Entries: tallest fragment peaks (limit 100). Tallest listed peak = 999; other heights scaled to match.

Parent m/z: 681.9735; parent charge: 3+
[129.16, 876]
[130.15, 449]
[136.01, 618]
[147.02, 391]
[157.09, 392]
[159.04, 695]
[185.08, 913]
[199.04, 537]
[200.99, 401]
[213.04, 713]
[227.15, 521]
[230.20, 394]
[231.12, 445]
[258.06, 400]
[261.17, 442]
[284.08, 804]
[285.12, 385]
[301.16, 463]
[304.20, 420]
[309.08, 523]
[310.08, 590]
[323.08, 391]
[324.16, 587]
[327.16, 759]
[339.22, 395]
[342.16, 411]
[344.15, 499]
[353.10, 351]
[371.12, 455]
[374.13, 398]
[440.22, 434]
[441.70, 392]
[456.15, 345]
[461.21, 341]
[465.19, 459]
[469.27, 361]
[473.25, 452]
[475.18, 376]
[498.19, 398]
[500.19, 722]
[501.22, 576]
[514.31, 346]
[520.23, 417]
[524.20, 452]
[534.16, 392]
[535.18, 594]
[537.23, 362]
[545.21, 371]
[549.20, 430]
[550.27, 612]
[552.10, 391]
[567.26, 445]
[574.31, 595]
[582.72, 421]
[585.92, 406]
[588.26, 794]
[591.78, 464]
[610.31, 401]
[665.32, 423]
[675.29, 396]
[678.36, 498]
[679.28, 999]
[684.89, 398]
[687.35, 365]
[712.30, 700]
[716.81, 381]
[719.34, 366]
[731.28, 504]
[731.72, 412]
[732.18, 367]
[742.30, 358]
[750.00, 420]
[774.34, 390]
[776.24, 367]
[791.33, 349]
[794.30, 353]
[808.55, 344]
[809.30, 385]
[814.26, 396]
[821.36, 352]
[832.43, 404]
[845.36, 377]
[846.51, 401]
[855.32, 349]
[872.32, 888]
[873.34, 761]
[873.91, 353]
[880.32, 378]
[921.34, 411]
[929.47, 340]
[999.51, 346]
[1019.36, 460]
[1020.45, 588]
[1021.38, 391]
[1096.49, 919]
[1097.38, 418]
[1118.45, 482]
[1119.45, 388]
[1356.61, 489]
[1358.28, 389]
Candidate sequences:
- DPASGLFSSYFGHEWSEK (firm)
Calculated mass: 2042.9010 Da | Mass error: -1.1 ppm | Intensity explained: 16% | Bond coverage: 10 of 17 | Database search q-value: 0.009 | Precursor neutral mass: 2042.899 Da
Matched peaks: a2 at 185.08 | y7 at 872.32 | b3 at 284.08 | b2 at 213.04 | imm(W) at 159.04 | imm(Y) at 136.01 | y5 at 678.36 | y11 at 1356.61 | y9 2+ at 591.78 | y8 at 1019.36 | b4 at 371.12 | y4 at 549.20 | y1 at 147.02

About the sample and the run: The analysed material came from Trichodesmium erythraeum IMS101. Proteins were proteolysed with trypsin. Mass spectrometer: Orbitrap Fusion. Expect fragment mass errors of up to 0.5 m/z.